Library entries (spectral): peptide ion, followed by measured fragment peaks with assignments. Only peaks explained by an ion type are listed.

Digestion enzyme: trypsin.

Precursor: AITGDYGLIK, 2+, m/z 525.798
[325.184, 291] "b4-H2O"
[430.298, 132] "y4"
[481.279, 176] "y9-H2O++"
[593.372, 313] "y5"
[708.404, 190] "y6"
[765.414, 643] "y7"
[866.466, 999] "y8"
Conf.: 0.99